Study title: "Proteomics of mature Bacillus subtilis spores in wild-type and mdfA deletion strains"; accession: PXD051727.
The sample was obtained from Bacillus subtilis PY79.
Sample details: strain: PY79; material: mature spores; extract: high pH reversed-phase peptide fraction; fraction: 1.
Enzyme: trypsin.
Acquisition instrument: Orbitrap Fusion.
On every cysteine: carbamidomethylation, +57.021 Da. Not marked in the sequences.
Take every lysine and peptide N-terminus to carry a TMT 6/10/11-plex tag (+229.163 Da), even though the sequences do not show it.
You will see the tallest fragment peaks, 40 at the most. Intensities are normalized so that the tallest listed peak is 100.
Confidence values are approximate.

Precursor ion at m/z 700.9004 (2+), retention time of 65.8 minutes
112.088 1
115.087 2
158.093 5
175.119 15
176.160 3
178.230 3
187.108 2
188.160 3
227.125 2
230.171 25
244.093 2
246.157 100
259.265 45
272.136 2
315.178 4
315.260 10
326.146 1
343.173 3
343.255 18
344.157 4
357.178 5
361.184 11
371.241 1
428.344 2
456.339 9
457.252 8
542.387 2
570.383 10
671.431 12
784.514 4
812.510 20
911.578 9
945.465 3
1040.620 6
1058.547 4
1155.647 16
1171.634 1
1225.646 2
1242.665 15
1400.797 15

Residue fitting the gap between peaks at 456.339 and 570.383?
The spacing of 114.044 matches asparagine (N), whose residue mass is 114.043.

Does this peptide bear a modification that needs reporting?
Yes, it has deamidation on N8.

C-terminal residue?
That is arginine (R).

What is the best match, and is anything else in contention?
1. LLNEIVEN[Deamidated]AR, confident

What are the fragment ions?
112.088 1 imm. R-NH3
115.087 2 ?
158.093 5 y1-NH3
175.119 15 y1
176.160 3 ?
178.230 3 ?
187.108 2 ?
188.160 3 ?
227.125 2 ?
230.171 25 whole tag
244.093 2 int. NE
246.157 100 y2
259.265 45 ?
272.136 2 ?
315.178 4 ?
315.260 10 a1
326.146 1 ?
343.173 3 y3-H2O
343.255 18 b1
344.157 4 y3-NH3
357.178 5 int. LNE
361.184 11 y3
371.241 1 ?
428.344 2 a2
456.339 9 b2
457.252 8 ?
542.387 2 a3
570.383 10 b3
671.431 12 ?
784.514 4 a5
812.510 20 b5
911.578 9 b6
945.465 3 y8
1040.620 6 b7
1058.547 4 y9
1155.647 16 b8
1171.634 1 ?
1225.646 2 ?
1242.665 15 ?
1400.797 15 precursor

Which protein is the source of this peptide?
Cortical fragment-lytic enzyme (sleL, P37531), residues 196 to 205; the same sequence is also encoded elsewhere (other genes: 1).

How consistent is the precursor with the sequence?
Theoretical m/z 700.9010; mass error -0.8 ppm.